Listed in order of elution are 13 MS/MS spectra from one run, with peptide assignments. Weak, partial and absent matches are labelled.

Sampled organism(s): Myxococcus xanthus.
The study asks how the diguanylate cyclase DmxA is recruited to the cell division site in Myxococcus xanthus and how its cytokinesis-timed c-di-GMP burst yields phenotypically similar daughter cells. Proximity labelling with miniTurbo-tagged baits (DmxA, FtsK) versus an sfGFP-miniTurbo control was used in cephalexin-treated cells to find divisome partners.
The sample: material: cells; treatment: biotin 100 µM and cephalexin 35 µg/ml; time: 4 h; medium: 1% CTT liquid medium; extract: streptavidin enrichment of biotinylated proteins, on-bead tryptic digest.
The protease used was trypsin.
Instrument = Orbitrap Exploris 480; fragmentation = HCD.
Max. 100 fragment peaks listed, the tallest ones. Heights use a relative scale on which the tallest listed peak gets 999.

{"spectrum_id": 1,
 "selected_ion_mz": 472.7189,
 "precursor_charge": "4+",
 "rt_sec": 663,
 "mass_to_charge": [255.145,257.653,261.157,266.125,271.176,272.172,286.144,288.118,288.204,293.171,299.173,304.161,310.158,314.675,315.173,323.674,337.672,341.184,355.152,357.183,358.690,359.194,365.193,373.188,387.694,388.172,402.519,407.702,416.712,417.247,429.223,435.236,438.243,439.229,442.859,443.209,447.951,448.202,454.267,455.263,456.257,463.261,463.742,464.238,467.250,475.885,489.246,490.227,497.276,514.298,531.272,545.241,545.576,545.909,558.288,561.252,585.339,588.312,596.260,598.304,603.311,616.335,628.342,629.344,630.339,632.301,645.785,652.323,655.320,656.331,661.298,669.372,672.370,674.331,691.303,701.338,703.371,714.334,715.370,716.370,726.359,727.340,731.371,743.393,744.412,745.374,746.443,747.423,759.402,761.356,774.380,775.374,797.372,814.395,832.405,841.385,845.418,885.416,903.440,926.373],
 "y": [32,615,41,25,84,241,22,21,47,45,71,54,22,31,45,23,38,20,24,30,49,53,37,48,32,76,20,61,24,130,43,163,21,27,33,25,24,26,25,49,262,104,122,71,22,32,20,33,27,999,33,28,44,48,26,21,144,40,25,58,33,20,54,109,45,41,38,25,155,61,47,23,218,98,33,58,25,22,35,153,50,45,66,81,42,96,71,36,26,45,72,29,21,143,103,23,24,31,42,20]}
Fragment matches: 255.145 -> y2-NH3, 272.172 -> y2, 365.193 -> b3, 388.172 -> b10+++, 435.236 -> y3, 447.951 -> y15++++, 448.202 -> y15++++ 13C, 598.304 -> y4, 645.785 -> b12++, 655.320 -> y5, 691.303 -> y11++, 726.359 -> y6, 841.385 -> y7
Interpretation: VHQAAC[+57.0215]DKHDAGYYPR (prob. 90%)

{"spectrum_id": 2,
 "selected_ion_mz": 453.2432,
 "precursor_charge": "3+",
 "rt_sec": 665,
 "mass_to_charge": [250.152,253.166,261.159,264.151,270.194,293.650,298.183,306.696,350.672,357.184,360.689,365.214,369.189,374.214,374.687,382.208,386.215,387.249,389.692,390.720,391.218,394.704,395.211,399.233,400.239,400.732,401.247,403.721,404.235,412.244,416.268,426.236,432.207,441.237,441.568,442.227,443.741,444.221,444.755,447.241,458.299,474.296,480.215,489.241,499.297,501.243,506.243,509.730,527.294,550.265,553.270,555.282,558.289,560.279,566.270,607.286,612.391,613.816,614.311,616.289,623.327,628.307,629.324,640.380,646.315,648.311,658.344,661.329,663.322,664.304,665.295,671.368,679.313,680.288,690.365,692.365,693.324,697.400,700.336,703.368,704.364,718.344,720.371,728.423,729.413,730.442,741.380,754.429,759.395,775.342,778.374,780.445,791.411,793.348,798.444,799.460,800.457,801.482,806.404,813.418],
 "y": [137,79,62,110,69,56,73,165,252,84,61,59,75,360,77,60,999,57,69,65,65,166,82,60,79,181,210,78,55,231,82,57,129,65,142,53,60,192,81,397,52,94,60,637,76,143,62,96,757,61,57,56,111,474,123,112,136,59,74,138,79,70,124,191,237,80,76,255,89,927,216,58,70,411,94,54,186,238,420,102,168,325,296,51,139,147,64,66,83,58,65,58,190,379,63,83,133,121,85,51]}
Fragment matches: 253.166 -> b2-NH3, 264.151 -> b4++, 270.194 -> b2, 350.672 -> y7-H2O++, 357.184 -> y3-NH3, 374.214 -> y3, 382.208 -> b3-NH3, 390.720 -> b7-H2O++, 391.218 -> b7-NH3++, 399.233 -> b3, 426.236 -> b8-H2O++, 447.241 -> prec-H2O+++, 489.241 -> y4, 499.297 -> a4, 527.294 -> b4, 560.279 -> y5, 613.816 -> y11-H2O++, 614.311 -> y11-NH3++, 640.380 -> b5, 661.329 -> y6, 697.400 -> b6, 700.336 -> y7-H2O, 718.344 -> y7, 780.445 -> b7-H2O, 798.444 -> b7, 813.418 -> y8-H2O
Interpretation: LREQLGTADQAR (prob. 99%)

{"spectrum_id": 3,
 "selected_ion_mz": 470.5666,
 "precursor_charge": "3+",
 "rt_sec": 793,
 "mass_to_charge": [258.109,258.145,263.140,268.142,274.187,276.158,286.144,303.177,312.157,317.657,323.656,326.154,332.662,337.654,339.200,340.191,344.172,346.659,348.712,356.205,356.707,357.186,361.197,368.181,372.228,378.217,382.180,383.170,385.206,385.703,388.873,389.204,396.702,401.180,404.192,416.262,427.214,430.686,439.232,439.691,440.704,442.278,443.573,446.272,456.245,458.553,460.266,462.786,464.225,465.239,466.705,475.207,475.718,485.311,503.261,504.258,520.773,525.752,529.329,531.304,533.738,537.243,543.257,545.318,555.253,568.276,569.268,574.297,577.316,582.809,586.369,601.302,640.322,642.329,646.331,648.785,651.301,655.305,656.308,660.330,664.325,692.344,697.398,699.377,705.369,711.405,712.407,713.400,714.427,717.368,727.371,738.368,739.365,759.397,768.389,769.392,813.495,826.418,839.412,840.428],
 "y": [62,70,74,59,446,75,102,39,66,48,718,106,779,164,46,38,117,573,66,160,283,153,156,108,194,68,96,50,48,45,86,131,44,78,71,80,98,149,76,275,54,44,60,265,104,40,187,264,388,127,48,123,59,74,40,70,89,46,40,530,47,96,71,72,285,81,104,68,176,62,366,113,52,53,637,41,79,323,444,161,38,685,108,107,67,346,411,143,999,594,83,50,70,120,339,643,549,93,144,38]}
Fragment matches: 274.187 -> y2, 326.154 -> b6++, 601.302 -> y11++, 651.301 -> b6, 660.330 -> y6, 759.397 -> y7
Interpretation: AHFTGHVEAADVR (prob. 70%)
Probably co-isolated: KVQGILQR/2 at m/z 471.30, with 303.177 -> y2, 416.262 -> y3, 586.369 -> y5, 714.427 -> y6, 813.495 -> y7

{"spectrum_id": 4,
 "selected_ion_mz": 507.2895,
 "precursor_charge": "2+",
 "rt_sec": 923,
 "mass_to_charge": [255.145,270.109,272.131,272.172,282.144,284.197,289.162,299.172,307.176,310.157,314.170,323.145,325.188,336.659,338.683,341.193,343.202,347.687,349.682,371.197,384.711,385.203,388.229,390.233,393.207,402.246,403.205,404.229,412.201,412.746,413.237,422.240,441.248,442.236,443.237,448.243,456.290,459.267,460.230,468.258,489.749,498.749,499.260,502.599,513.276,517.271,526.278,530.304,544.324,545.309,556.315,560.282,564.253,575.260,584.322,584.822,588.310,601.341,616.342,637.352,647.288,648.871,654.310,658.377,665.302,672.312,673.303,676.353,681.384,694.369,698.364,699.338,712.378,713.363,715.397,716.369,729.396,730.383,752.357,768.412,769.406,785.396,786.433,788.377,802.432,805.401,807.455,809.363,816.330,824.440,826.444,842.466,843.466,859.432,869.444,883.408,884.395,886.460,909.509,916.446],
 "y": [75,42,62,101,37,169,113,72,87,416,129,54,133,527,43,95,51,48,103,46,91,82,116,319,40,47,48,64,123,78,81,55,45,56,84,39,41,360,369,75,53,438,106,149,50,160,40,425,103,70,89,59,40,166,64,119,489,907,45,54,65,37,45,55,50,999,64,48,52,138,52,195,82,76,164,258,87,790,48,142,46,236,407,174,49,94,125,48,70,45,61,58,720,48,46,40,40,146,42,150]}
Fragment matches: 284.197 -> b3, 413.237 -> b4, 584.322 -> y5-NH3, 601.341 -> y5, 694.369 -> b7-NH3, 712.378 -> y6-H2O, 713.363 -> y6-NH3, 730.383 -> y6
Interpretation: ALVEQVAQR (prob. 70%); else AVLEQVAQR (prob. 5%)

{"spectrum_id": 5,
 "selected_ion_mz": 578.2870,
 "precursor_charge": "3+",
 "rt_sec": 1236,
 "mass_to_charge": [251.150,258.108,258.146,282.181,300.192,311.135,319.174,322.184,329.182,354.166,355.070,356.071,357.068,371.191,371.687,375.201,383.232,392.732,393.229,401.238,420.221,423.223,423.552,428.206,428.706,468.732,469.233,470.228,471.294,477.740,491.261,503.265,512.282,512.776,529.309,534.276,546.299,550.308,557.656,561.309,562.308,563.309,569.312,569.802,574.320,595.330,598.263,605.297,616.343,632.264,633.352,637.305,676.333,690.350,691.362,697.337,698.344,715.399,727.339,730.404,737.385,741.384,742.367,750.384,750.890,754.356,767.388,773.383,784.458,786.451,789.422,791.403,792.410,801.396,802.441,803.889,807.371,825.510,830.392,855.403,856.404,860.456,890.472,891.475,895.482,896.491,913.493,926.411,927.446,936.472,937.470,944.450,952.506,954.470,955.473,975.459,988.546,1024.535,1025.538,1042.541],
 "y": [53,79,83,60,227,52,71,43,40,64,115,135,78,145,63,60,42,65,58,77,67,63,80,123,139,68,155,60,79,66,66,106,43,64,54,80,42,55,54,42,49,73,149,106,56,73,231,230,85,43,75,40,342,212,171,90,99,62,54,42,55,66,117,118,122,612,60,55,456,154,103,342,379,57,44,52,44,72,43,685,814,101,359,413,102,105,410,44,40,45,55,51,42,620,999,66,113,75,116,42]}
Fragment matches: 311.135 -> b3-H2O, 319.174 -> y3, 420.221 -> y4, 491.261 -> y5, 605.297 -> y6, 632.264 -> b6, 676.333 -> y7, 727.339 -> b7-H2O, 789.422 -> y8, 860.456 -> y9, 926.411 -> b9-H2O, 944.450 -> b9
Interpretation: EAQSESLQAIANATGSR (prob. 90%)
Probably co-isolated: TVVTGVEM[+15.9949]FR/2 at m/z 577.80, with 300.192 -> b3, 401.238 -> b4, 598.263 -> y4, 697.337 -> y5, 754.356 -> y6, 855.403 -> y7, 954.470 -> y8

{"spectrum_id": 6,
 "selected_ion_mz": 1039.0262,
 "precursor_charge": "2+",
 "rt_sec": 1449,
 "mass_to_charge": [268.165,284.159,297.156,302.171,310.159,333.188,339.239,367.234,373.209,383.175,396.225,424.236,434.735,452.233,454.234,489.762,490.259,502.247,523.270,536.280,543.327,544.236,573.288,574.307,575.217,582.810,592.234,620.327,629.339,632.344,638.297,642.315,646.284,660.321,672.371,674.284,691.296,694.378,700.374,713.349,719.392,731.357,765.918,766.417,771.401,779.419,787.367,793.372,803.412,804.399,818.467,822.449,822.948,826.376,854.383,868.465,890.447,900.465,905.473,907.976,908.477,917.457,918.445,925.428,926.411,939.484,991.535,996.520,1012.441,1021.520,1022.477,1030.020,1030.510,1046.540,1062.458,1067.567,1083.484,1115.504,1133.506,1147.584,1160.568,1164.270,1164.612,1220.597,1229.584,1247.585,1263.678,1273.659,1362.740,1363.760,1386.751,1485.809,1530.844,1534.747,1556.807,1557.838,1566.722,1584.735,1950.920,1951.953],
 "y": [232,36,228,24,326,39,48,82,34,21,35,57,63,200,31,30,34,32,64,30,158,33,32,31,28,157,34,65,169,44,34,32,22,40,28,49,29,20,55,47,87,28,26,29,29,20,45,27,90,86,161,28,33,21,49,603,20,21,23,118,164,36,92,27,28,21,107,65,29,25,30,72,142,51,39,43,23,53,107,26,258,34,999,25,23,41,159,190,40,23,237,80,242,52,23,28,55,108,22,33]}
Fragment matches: 268.165 -> internal-PIG, 333.188 -> y3, 543.327 -> y5, 575.217 -> b6-NH3, 592.234 -> b6, 672.371 -> y6, 674.284 -> b7-NH3, 691.296 -> b7, 787.367 -> b8-NH3, 803.412 -> y7, 804.399 -> b8, 822.449 -> y15++, 822.948 -> y15++ 13C, 907.976 -> y17++, 908.477 -> y17++ 13C, 917.457 -> b9, 918.445 -> y8, 1030.020 -> prec-H2O++, 1030.510 -> prec-NH3++, 1046.540 -> y9, 1160.568 -> y10, 1273.659 -> y11, 1386.751 -> y12, 1485.809 -> y13, 1534.747 -> b14
Interpretation: FDGNSAVLINKDMEPIGTR (prob. 99%)

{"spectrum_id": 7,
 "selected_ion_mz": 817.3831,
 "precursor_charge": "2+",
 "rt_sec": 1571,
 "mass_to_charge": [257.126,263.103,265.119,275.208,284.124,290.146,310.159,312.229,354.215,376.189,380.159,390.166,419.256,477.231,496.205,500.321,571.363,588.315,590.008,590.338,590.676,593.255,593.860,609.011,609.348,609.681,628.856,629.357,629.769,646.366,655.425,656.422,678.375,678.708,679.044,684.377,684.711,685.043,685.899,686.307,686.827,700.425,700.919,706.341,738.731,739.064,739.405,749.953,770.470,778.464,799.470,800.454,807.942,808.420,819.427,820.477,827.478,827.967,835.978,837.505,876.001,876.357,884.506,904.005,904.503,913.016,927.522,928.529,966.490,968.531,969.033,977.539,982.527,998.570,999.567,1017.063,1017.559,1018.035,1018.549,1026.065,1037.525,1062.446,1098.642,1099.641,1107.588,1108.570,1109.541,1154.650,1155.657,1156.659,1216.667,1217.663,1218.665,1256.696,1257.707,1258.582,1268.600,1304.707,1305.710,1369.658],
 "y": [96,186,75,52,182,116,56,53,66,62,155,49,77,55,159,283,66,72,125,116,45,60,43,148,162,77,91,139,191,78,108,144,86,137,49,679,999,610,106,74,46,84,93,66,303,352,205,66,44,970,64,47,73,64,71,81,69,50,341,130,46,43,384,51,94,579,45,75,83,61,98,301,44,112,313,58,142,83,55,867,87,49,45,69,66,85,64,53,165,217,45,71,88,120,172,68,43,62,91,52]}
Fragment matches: 265.119 -> b2, 290.146 -> y2, 593.255 -> y5, 706.341 -> y6, 819.427 -> y7, 966.490 -> y8, 1037.525 -> y9, 1108.570 -> y10, 1268.600 -> y11, 1369.658 -> y12
Interpretation: TYTC[+57.0215]AAFLLTSDDR (prob. 90%)

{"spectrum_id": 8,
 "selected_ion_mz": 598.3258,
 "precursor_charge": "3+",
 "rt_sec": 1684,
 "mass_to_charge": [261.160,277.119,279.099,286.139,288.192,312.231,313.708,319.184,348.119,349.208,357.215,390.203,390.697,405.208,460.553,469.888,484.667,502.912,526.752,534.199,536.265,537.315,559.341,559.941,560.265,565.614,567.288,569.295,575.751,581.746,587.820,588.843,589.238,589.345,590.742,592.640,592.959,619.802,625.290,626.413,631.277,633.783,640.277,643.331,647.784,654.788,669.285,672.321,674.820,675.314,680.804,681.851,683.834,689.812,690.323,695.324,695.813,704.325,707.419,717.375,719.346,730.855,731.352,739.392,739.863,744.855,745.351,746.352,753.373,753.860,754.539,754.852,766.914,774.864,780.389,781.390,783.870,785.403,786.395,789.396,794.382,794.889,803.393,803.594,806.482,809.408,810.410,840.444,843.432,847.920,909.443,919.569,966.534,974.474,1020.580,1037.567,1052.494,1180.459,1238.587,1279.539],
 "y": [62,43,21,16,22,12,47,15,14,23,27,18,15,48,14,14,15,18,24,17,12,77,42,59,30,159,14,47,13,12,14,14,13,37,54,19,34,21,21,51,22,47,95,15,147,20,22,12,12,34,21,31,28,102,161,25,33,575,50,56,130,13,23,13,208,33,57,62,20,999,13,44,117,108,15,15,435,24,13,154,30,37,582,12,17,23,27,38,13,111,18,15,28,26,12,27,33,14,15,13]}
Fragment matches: 261.160 -> b2, 349.208 -> y3, 559.341 -> y5, 587.820 -> y10++, 681.851 -> y12++, 717.375 -> y13++, 766.914 -> y14++, 840.444 -> y15++, 966.534 -> y8, 1037.567 -> y9
Interpretation: LFVASTHAYLMPITTK (prob. 90%)

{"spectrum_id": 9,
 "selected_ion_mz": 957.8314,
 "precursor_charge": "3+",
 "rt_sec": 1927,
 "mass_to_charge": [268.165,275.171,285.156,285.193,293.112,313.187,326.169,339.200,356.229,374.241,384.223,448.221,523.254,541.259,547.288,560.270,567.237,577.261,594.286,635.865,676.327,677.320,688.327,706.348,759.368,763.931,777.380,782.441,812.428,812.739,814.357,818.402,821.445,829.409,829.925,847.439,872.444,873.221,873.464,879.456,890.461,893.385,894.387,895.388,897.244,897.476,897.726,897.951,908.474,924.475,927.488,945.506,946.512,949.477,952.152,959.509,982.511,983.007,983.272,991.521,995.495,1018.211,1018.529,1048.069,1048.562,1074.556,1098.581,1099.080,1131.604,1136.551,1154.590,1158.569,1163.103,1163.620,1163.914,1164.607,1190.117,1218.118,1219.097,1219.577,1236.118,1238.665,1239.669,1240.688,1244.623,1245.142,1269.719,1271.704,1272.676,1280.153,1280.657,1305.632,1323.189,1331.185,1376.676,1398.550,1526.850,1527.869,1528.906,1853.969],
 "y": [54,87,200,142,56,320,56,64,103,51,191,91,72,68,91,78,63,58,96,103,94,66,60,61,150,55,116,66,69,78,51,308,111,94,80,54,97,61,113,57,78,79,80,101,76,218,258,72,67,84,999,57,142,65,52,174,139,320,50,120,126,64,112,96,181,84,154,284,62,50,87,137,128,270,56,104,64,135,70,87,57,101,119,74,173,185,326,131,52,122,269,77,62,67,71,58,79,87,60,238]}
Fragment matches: 275.171 -> y3, 285.193 -> a4, 293.112 -> internal-YE, 313.187 -> b4, 339.200 -> internal-LQP, 356.229 -> y4-H2O, 374.241 -> y4, 384.223 -> b5, 547.288 -> b6, 676.327 -> b7, 759.368 -> b8-H2O, 763.931 -> y15++, 777.380 -> b8, 812.428 -> y16-H2O++, 818.402 -> y8, 821.445 -> y16++, 872.444 -> b9-H2O, 890.461 -> b9, 927.488 -> y18++, 946.512 -> y9, 952.152 -> prec-NH3+++, 982.511 -> y19-H2O++, 983.007 -> y19-NH3++, 991.521 -> y19++, 1018.529 -> b10, 1048.069 -> y20++, 1048.562 -> y20++ 13C, 1098.581 -> y21++, 1099.080 -> y21++ 13C, 1154.590 -> y22-NH3++, 1163.103 -> y22++, 1236.118 -> y23-NH3++, 1244.623 -> y23++, 1269.719 -> y12, 1280.153 -> y24++, 1280.657 -> y24++ 13C, 1526.850 -> y15, 1853.969 -> y18
Interpretation: AAAVAYETLQPDDGSLPLLKPMSEVAGK (prob. 99%)

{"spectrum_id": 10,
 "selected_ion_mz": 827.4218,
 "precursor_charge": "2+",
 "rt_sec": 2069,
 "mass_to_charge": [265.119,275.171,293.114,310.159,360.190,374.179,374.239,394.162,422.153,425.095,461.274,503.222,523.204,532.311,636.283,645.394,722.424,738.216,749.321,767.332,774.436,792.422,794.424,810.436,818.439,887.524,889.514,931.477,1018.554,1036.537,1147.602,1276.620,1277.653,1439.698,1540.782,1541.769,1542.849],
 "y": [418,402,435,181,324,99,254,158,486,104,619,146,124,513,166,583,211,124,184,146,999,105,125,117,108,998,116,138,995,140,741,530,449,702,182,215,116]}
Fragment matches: 265.119 -> internal-TY, 275.171 -> y3, 293.114 -> internal-YE, 360.190 -> b3-H2O, 374.239 -> y4, 394.162 -> internal-TYE, 422.153 -> internal-YEE, 461.274 -> y5, 523.204 -> internal-TYEE, 532.311 -> y6, 636.283 -> b5, 645.394 -> y7, 749.321 -> b6-H2O, 767.332 -> b6, 774.436 -> y8, 887.524 -> y9, 1018.554 -> y10, 1147.602 -> y11, 1276.620 -> y12, 1439.698 -> y13, 1540.782 -> y14
Interpretation: ITYEEMLELASVGAK (prob. 99%)

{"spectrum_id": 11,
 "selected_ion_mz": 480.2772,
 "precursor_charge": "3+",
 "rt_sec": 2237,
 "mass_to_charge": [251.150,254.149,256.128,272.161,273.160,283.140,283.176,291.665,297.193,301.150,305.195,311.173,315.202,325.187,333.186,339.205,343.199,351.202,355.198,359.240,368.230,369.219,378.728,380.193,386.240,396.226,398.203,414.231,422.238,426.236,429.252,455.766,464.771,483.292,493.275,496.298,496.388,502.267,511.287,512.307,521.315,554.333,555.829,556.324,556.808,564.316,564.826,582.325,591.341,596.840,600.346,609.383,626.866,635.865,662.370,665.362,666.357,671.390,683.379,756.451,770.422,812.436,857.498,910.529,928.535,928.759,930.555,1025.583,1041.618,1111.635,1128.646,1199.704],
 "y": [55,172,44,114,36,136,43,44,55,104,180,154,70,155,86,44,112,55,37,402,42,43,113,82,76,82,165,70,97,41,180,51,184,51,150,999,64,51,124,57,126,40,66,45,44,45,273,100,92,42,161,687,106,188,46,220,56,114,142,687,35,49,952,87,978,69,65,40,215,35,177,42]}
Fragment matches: 254.149 -> internal-GVP, 325.187 -> internal-GVPA, 386.240 -> a5, 396.226 -> b5-H2O, 414.231 -> b5, 429.252 -> y7++, 455.766 -> y8-H2O++, 464.771 -> y8++, 483.292 -> a6, 493.275 -> b6-H2O, 511.287 -> b6, 554.333 -> a7, 564.316 -> b7-H2O, 582.325 -> b7, 591.341 -> y11++, 857.498 -> y7, 910.529 -> y8-H2O, 928.535 -> y8, 1025.583 -> y9
Interpretation: GISGVPAEGQVRIR (prob. 90%)

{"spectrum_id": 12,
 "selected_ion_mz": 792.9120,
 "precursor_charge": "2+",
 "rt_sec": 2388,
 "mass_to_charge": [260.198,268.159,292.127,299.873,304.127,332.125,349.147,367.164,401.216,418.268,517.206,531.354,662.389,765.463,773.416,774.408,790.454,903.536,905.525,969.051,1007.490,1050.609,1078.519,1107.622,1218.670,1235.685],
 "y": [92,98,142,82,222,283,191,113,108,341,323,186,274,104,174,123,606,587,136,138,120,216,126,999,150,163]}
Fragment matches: 260.198 -> y2, 292.127 -> internal-YQ, 332.125 -> b3-H2O, 418.268 -> y4, 517.206 -> b5-H2O, 531.354 -> y5, 662.389 -> y6, 773.416 -> y7-NH3, 790.454 -> y7, 903.536 -> y8, 1050.609 -> y9, 1107.622 -> y10, 1218.670 -> y11-NH3, 1235.685 -> y11
Interpretation: EGYQGFIQMLSAIK (prob. 90%)

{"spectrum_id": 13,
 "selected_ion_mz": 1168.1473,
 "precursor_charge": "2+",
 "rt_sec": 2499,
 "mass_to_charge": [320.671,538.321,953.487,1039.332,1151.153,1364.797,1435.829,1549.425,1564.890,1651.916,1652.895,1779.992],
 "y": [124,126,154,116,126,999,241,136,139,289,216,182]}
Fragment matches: 538.321 -> b5-H2O, 953.487 -> b10-H2O, 1364.797 -> y14, 1435.829 -> y15, 1564.890 -> y16, 1651.916 -> y17, 1779.992 -> y19
Interpretation: VLETLGASEAPAPALVAEVLAASR (prob. 60%)